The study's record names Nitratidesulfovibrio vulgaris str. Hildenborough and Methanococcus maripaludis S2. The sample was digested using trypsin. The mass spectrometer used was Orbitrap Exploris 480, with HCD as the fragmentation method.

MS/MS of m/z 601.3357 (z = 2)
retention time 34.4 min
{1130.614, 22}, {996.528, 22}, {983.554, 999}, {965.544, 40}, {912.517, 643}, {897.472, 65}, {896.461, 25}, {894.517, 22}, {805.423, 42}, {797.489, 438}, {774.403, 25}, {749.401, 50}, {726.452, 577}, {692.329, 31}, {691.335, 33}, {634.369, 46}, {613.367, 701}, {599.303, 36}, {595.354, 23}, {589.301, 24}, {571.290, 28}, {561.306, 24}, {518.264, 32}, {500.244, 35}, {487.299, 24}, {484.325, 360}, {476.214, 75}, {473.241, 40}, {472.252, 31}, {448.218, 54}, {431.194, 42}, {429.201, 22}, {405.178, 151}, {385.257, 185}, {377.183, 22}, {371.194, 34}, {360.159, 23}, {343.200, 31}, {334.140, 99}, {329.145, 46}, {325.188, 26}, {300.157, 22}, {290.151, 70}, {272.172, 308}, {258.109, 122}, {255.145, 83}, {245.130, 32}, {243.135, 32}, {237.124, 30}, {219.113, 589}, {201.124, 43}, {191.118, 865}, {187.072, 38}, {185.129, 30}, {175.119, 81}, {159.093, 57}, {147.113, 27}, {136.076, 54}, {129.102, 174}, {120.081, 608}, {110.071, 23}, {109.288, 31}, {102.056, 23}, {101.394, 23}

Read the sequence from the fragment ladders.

Precursor at m/z 601.3357 and 2+, hence neutral mass 1200.657 Da.

y series from the C-terminal end, starting value H2O + H+ (19.018):
y1 175.119: +156.101 = R
y2 272.172: +97.053 = P
y3 385.257: +113.085 = L/I
y4 484.325: +99.068 = V
y5 613.367: +129.042 = E
y6 726.452: +113.085 = L/I
y7 797.489: +71.037 = A
y8 912.517: +115.028 = D
y9 983.554: +71.037 = A
y10 1130.614: +147.060 = F
Subtracting the last y ion from MH+: 71.05 = A

b ladder from the N-terminus, baseline proton = 1.007:
b2 219.113: +218.106 = a gap consistent with A + F
b3 290.151: +71.038 = A
b4 405.178: +115.027 = D
b5 476.214: +71.036 = A
b6 589.301: +113.087 = L/I

The peptide matched here is AFADALEVIPR; its mass is calculated as 1200.650 Da. The steps do not tell L from I, so the letters chosen there are not shown by the ladders.

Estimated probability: 0.99
Marked peaks: 102.056 [immonium E]; 120.081 [immonium F]; 175.119 [y1]; 185.129 [internal-AL]; 187.072 [internal-AD]; 191.118 [a2]; 219.113 [b2]; 243.135 [internal-LE]; 255.145 [y2-NH3]; 258.109 [internal-ADA]; 272.172 [y2]; 290.151 [b3]; 300.157 [internal-DAL]; 334.140 [internal-FAD]; 371.194 [internal-ADAL]; 377.183 [a4]; 385.257 [y3]; 405.178 [b4]; 429.201 [internal-DALE]; 448.218 [a5]; 476.214 [b5]; 484.325 [y4]; 561.306 [a6]; 571.290 [b6-H2O]; 589.301 [b6]; 595.354 [y5-H2O]; 613.367 [y5]; 726.452 [y6]; 797.489 [y7]; 912.517 [y8]; 965.544 [y9-H2O]; 983.554 [y9]; 1130.614 [y10]